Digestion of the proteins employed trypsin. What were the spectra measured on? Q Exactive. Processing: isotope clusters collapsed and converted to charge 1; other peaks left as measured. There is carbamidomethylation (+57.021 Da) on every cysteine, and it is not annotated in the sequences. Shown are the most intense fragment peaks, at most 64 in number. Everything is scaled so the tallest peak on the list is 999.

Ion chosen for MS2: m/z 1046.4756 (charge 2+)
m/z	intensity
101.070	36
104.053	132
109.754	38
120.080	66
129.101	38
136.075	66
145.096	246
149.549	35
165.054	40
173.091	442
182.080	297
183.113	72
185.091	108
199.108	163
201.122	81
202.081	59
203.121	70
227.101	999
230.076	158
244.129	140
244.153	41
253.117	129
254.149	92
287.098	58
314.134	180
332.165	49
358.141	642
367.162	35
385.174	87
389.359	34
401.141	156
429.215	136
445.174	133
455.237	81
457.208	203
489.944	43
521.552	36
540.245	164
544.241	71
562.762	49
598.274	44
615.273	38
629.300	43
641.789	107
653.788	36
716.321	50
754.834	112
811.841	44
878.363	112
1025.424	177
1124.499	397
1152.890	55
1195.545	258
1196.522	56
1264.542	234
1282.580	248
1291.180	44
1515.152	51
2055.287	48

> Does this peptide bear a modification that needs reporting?
No, none to report.

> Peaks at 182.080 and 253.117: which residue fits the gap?
That is a gap of 71.037, so it matches alanine (A) (residue mass 71.037).

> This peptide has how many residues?
20 residues long.

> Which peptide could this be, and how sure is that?
1. NDGNPATHAFVASPEMVTAY (confidence 99%)

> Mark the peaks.
y(1) +Y	182.080
y(2) +A	253.117
b(2) +ND	230.076
b(3) +G	287.098
b(4) +N	401.141
b(9)	878.363
b(10) +F	1025.424
b(11) +V	1124.499
b(11)^2+	562.762
b(12) +A	1195.545
b(12)^2+	598.274
b(13) +S	1282.580
b(13)^2+	641.789
b(15)^2+ +PE	754.834
b(16)-17^2+	811.841
a(2)	202.081
int SPE	314.134
int MVT	332.165
int PEM	358.141
int SPEM	445.174
int HAFV	455.237
int PEMV	457.208
immonium M	104.053
immonium F	120.080
immonium Y	136.075

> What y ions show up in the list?
y1 and y2.

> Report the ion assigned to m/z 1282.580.
The annotation at m/z 1282.580 is b(13), which stands for the first 13 residues (NDGNPATHAFVAS), charge 1+.

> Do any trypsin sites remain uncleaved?
No.